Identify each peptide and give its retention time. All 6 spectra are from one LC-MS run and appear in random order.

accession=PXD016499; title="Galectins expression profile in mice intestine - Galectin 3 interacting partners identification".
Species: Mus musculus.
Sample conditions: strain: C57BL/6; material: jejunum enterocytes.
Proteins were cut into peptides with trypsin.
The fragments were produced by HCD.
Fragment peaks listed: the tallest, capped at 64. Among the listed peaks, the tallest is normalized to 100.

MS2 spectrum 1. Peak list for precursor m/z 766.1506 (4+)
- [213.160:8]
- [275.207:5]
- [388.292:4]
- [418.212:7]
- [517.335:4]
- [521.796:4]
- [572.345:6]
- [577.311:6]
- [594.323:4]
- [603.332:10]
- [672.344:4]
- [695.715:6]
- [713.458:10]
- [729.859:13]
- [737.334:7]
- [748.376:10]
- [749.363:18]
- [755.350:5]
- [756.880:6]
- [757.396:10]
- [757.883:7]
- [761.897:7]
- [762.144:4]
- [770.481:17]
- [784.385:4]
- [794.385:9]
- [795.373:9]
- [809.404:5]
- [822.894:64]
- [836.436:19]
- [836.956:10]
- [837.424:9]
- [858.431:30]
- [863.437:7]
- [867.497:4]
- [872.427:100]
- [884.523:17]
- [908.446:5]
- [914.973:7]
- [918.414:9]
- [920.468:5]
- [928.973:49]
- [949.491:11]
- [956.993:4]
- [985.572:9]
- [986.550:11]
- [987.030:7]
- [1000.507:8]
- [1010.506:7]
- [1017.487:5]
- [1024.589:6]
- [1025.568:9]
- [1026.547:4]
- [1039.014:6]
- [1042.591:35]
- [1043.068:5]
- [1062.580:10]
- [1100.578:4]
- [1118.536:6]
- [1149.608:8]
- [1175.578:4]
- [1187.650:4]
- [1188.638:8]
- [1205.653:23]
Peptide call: RSSFVC[Carbamidomethyl]VILSHGDEGVIYGTNGPVELKK
Estimated probability: 0.99
Ion assignments: 275.207 y2+ | 388.292 y3+ | 517.335 y4+ | 713.458 y6+ | 770.481 y7+ | 884.523 y8+ | 985.572 y9+ | 1042.591 y10+ | 521.796 y10++ | 1205.653 y11+ | 603.332 y11++ | 956.993 y18++ | 1000.507 y19++ | 577.311 b5+ | 737.334 b6+ | 949.491 b8+ | 1062.580 b9+ | 1149.608 b10+ | 672.344 b12++ | 729.859 b13++ | 794.385 b14++ | 822.894 b15++ | 872.427 b16++ | 928.973 b17++ | 1010.506 b18++ | 1039.014 b19++ | 867.497 y8-NH3+ | 1024.589 y10-H2O+ | 1025.568 y10-NH3+ | 1187.650 y11-H2O+ | 1188.638 y11-NH3+ | 594.323 y11-H2O++ | 920.468 b17-NH3++ | 761.897 prec-NH3++++ | 213.160 internal-VI | 762.144 prec-NH3++++ 13C
Retention time: 65.6 min

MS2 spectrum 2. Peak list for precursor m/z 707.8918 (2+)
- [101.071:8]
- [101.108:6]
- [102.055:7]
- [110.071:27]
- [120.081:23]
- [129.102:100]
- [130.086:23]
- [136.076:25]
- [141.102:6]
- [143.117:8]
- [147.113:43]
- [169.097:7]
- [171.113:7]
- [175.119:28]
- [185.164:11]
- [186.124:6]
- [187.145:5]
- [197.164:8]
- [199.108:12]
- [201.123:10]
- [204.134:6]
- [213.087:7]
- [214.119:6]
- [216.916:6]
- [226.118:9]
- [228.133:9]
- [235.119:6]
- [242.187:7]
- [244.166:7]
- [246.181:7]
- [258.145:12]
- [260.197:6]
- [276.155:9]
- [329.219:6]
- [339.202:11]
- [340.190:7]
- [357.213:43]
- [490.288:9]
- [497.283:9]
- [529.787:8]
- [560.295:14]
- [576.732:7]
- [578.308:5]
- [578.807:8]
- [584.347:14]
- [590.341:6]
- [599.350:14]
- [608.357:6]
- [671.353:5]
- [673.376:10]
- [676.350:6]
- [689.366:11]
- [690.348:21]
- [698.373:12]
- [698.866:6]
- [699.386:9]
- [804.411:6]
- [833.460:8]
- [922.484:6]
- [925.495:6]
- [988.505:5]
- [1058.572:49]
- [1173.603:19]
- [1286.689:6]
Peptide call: KIDPQTLETLEK
Estimated probability: 0.99
Ion assignments: 147.113 y1+ | 276.155 y2+ | 490.288 y4+ | 833.460 y7+ | 1058.572 y9+ | 529.787 y9++ | 1173.603 y10+ | 1286.689 y11+ | 242.187 b2+ | 357.213 b3+ | 925.495 b8+ | 129.102 y1-H2O+ | 130.086 y1-NH3+ | 258.145 y2-H2O+ | 578.308 y10-H2O++ | 339.202 b3-H2O+ | 340.190 b3-NH3+ | 101.108 a1+ | 329.219 a3+ | 699.386 prec-NH3++ | 101.071 Q immonium | 102.055 E immonium | 578.807 y10-H2O++ 13C
Retention time: 49.4 min

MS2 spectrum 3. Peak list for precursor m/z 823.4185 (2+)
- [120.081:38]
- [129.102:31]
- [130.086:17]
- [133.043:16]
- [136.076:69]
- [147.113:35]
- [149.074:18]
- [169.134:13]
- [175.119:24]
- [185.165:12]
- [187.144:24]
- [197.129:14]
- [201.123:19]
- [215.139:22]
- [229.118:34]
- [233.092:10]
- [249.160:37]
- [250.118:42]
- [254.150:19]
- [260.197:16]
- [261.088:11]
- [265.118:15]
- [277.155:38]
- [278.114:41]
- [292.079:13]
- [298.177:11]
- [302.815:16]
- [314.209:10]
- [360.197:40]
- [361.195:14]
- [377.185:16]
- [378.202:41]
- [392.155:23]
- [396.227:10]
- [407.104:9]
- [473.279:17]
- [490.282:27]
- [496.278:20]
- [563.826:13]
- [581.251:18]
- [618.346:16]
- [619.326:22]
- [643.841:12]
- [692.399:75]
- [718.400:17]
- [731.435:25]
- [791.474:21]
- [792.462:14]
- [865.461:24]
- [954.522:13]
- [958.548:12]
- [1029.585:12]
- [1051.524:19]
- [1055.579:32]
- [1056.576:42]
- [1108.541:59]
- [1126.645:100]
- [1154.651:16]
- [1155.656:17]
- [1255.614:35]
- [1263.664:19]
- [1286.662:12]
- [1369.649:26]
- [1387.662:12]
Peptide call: IDMC[Carbamidomethyl]PANILQETLK
Estimated probability: 0.99
Ion assignments: 147.113 y1+ | 260.197 y2+ | 490.282 y4+ | 618.346 y5+ | 731.435 y6+ | 958.548 y8+ | 1029.585 y9+ | 1126.645 y10+ | 563.826 y10++ | 1286.662 y11+ | 643.841 y11++ | 229.118 b2+ | 129.102 y1-H2O+ | 130.086 y1-NH3+ | 201.123 a2+ | 396.227 internal-PANI | 407.104 internal-DMC[Carbamidomethyl] | 133.043 C(cam) immonium
Probable second peptide in the scan: LYTLVTYVPVTTFK, 2+, precursor 822.96. Ions: 277.155 b2+ | 378.202 b3+ | 496.278 y4+ | 692.399 y6+ | 954.522 y8+ | 1055.579 y9+ | 1154.651 y10+
Retention time: 85.2 min

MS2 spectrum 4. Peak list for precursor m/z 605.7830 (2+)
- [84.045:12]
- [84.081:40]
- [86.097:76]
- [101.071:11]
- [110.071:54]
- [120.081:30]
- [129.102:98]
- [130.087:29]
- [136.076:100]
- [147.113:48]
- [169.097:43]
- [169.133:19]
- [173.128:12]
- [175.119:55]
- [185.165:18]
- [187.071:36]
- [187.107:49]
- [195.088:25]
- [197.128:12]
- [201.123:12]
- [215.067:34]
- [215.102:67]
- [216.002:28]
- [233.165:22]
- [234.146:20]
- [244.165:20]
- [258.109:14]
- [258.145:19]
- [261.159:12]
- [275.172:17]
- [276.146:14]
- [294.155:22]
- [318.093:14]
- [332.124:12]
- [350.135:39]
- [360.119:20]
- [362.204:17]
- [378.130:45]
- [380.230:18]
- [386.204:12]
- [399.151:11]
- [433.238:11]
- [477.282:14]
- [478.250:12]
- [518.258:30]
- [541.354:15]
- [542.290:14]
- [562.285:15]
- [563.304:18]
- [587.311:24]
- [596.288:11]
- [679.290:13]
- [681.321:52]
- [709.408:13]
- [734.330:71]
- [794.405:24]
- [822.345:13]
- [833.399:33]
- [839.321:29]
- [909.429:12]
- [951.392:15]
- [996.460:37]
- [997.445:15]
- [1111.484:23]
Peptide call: VDSDLYNEQK
Estimated probability: 0.99
Ion assignments: 147.113 y1+ | 275.172 y2+ | 518.258 y4+ | 681.321 y5+ | 794.405 y6+ | 909.429 y7+ | 996.460 y8+ | 1111.484 y9+ | 215.102 b2+ | 129.102 y1-H2O+ | 130.087 y1-NH3+ | 258.145 y2-NH3+ | 386.204 y3-H2O+ | 399.151 b4-H2O+ | 187.107 a2+ | 318.093 internal-DSD | 84.045 E-H2O immonium | 84.081 K-NH3 immonium | 86.097 L/I immonium | 101.071 Q immonium | 136.076 Y immonium
Retention time: 31.8 min

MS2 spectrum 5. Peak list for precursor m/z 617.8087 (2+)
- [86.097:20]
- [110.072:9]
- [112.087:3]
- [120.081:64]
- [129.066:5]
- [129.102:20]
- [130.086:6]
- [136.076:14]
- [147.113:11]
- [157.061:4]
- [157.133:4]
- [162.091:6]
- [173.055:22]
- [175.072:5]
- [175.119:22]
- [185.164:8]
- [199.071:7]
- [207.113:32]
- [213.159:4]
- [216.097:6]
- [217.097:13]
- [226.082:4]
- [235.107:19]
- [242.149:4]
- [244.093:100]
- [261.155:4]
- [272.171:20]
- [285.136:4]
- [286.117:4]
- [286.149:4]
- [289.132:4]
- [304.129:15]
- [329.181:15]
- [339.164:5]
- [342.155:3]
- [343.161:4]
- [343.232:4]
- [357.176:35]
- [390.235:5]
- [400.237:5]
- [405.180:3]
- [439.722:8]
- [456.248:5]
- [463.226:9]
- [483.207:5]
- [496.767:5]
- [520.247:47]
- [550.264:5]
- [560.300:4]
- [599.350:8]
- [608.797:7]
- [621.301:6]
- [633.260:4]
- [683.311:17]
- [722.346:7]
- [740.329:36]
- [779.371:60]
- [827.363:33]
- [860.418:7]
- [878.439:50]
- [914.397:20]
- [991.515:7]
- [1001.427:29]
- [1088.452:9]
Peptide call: DGAIVGTAC[Carbamidomethyl]KDK
Estimated probability: 0.99
Ion assignments: 147.113 y1+ | 390.235 y3+ | 550.264 y4+ | 621.301 y5+ | 722.346 y6+ | 779.371 y7+ | 878.439 y8+ | 439.722 y8++ | 991.515 y9+ | 560.300 y11++ | 173.055 b2+ | 244.093 b3+ | 357.176 b4+ | 456.248 b5+ | 129.102 y1-H2O+ | 130.086 y1-NH3+ | 860.418 y8-H2O+ | 226.082 b3-H2O+ | 339.164 b4-H2O+ | 827.363 b9-H2O+ | 216.097 a3+ | 329.181 a4+ | 608.797 prec-H2O++ | 129.066 internal-GA | 185.164 internal-IV-CO | 213.159 internal-IV | 242.149 internal-GAI | 289.132 internal-C[Carbamidomethyl]K | 86.097 L/I immonium
Probable second peptide in the scan: FSSSSGYGGGSSR, 2+, precursor 618.27. Ions: 175.119 y1+ | 235.107 b2+ | 463.226 y5+ | 520.247 y6+ | 683.311 y7+ | 740.329 y8+ | 914.397 y10+ | 1001.427 y11+ | 1088.452 y12+
Retention time: 23.7 min

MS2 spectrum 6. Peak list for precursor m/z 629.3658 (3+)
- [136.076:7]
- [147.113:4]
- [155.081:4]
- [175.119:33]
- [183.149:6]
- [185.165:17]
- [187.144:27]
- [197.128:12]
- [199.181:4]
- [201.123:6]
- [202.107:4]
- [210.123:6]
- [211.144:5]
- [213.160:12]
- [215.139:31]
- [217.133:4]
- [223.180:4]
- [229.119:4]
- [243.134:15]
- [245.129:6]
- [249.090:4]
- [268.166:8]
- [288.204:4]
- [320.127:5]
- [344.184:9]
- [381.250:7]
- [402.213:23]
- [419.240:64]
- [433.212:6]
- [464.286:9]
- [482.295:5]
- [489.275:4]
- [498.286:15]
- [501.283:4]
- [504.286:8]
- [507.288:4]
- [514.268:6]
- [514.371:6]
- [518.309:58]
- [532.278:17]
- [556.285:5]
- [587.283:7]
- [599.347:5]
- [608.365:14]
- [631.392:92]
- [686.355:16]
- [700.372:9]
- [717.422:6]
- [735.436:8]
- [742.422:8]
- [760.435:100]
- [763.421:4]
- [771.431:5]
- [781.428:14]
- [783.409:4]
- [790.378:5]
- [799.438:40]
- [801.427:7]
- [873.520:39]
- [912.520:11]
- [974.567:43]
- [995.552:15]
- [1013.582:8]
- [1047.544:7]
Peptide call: VLTM[Oxidation]APGLITLEIVPFR
Estimated probability: 0.99
Ion assignments: 175.119 y1+ | 419.240 y3+ | 210.123 y3++ | 518.309 y4+ | 631.392 y5+ | 760.435 y6+ | 873.520 y7+ | 974.567 y8+ | 213.160 b2+ | 532.278 b5+ | 686.355 b7+ | 799.438 b8+ | 912.520 b9+ | 402.213 y3-NH3+ | 501.283 y4-NH3+ | 742.422 y6-H2O+ | 514.268 b5-H2O+ | 735.436 b8-CH4SO+ | 781.428 b8-H2O+ | 995.552 b10-H2O+ | 185.165 a2+ | 504.286 a5+ | 155.081 internal-PG | 187.144 internal-LT-CO | 197.128 internal-VP | 215.139 internal-LT | 217.133 internal-PF-CO | 243.134 internal-LE | 245.129 internal-PF | 249.090 internal-TM[Oxidation] | 268.166 internal-PGL | 320.127 internal-TM[Oxidation]A | 344.184 internal-TLE | 381.250 internal-PGLI | 433.212 internal-LTM[Oxidation]A | 482.295 internal-PGLIT
Retention time: 99.2 min